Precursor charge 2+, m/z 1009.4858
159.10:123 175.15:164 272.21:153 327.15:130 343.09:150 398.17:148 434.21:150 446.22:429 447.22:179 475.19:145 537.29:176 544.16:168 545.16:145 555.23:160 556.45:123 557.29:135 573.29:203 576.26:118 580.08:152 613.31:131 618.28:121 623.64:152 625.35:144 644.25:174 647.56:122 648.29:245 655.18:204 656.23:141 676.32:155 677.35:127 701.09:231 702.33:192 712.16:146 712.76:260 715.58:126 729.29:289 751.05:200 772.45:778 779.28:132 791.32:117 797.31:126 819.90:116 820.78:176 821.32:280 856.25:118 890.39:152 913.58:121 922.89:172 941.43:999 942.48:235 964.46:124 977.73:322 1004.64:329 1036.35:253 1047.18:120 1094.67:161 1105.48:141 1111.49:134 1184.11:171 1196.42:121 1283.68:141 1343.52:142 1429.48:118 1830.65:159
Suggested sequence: MVAGDFNGDGIPDLAVPSSR
ID confidence: 90%
Other possibilities: none
Chemical formula: C86H136N24O30S; Precursor mass error: -0.2 ppm; Protein match: Na-Ca exchanger/integrin-beta4 (Tery_4498, Q10W90); Residues: 265-284; Observed mass: 2016.957 Da; Residues the ladder does not order: M1-N7, G8-D9, P12-D13, L14-V16, P17-S19
Peak assignments:
159.10 123 ?
175.15 164 y1
272.21 153 ?
327.15 130 ?
343.09 150 ?
398.17 148 ?
434.21 150 ?
446.22 429 y4
447.22 179 y4 iso1
475.19 145 ?
537.29 176 ?
544.16 168 ?
545.16 145 ?
555.23 160 ?
556.45 123 ?
557.29 135 ?
573.29 203 ?
576.26 118 ?
580.08 152 ?
613.31 131 ?
618.28 121 ?
623.64 152 ?
625.35 144 ?
644.25 174 ?
647.56 122 ?
648.29 245 ?
655.18 204 ?
656.23 141 ?
676.32 155 ?
677.35 127 ?
701.09 231 ?
702.33 192 ?
712.16 146 ?
712.76 260 ?
715.58 126 ?
729.29 289 y7
751.05 200 ?
772.45 778 ?
779.28 132 ?
791.32 117 ?
797.31 126 ?
819.90 116 ?
820.78 176 ?
821.32 280 ?
856.25 118 ?
890.39 152 b9-NH3
913.58 121 ?
922.89 172 ?
941.43 999 y9
942.48 235 y9 iso1
964.46 124 b10
977.73 322 ?
1004.64 329 ?
1036.35 253 ?
1047.18 120 ?
1094.67 161 ?
1105.48 141 ?
1111.49 134 y11
1184.11 171 ?
1196.42 121 ?
1283.68 141 y13
1343.52 142 ?
1429.48 118 ?
1830.65 159 ?

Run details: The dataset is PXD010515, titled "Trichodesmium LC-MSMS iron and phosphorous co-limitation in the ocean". Sample origin: Trichodesmium erythraeum IMS101. Experimental condition: strain: IMS101. Digestion enzyme: trypsin. Data were collected on Orbitrap Fusion. Fragment masses are of low resolution, good to about 0.5 m/z.